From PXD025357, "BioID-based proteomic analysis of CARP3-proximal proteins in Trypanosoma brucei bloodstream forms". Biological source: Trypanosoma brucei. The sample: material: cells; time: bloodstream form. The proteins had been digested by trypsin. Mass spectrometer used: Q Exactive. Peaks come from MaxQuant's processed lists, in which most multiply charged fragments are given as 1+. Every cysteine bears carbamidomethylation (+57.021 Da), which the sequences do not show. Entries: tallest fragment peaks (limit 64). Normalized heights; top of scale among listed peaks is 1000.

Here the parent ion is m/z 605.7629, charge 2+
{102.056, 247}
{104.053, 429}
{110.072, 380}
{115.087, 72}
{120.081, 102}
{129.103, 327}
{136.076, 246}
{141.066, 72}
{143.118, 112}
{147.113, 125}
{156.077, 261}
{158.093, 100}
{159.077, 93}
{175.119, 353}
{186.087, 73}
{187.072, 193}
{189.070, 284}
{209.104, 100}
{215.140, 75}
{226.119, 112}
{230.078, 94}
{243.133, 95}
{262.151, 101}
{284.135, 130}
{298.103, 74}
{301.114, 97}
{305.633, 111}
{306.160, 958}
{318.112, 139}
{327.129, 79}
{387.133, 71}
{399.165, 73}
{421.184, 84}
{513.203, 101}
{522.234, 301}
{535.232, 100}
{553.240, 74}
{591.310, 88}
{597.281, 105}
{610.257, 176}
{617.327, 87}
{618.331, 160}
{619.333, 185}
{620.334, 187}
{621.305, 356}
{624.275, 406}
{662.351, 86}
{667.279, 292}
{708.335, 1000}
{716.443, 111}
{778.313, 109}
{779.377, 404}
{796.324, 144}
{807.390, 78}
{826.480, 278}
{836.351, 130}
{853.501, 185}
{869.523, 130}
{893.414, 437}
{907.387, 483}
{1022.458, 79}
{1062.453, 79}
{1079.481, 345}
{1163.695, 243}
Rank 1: MGENASVTDMR, probability 99%
Modifications: none; Formula: C46H79N15O19S2; Calculated mass: 1209.5118 Da; Share of listed intensity explained: 48%; Bonds covered: 10 of 10; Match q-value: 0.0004; From protein: Serine/threonine-protein kinase, putative (Tb03.48O8.470, Q582V7); Protein positions: 216-226; Organism: Trypanosoma brucei; Stretches of unproven order: none
Matched peaks:
{102.056, 247} (Imm-E)
{104.053, 429} (Imm-M)
{110.072, 380} (n/a)
{115.087, 72} (n/a)
{120.081, 102} (n/a)
{129.103, 327} (n/a)
{136.076, 246} (n/a)
{141.066, 72} (internal AS-H2O)
{143.118, 112} (n/a)
{147.113, 125} (n/a)
{156.077, 261} (n/a)
{158.093, 100} (y1-NH3+)
{159.077, 93} (internal AS)
{175.119, 353} (y1+)
{186.087, 73} (internal NA)
{187.072, 193} (internal GE)
{189.070, 284} (b2+)
{209.104, 100} (n/a)
{215.140, 75} (n/a)
{226.119, 112} (n/a)
{230.078, 94} (n/a)
{243.133, 95} (n/a)
{262.151, 101} (n/a)
{284.135, 130} (n/a)
{298.103, 74} (n/a)
{301.114, 97} (internal GEN)
{305.633, 111} (n/a)
{306.160, 958} (y2+)
{318.112, 139} (b3+)
{327.129, 79} (n/a)
{387.133, 71} (n/a)
{399.165, 73} (n/a)
{421.184, 84} (y3+)
{513.203, 101} (n/a)
{522.234, 301} (y4+)
{535.232, 100} (n/a)
{553.240, 74} (n/a)
{591.310, 88} (n/a)
{597.281, 105} (n/a)
{610.257, 176} (n/a)
{617.327, 87} (n/a)
{618.331, 160} (n/a)
{619.333, 185} (n/a)
{620.334, 187} (n/a)
{621.305, 356} (y5+)
{624.275, 406} (n/a)
{662.351, 86} (n/a)
{667.279, 292} (n/a)
{708.335, 1000} (y6+)
{716.443, 111} (n/a)
{778.313, 109} (n/a)
{779.377, 404} (y7+)
{796.324, 144} (n/a)
{807.390, 78} (n/a)
{826.480, 278} (n/a)
{836.351, 130} (n/a)
{853.501, 185} (n/a)
{869.523, 130} (n/a)
{893.414, 437} (y8+)
{907.387, 483} (n/a)
{1022.458, 79} (y9+)
{1062.453, 79} (y10-NH3+)
{1079.481, 345} (y10+)
{1163.695, 243} (n/a)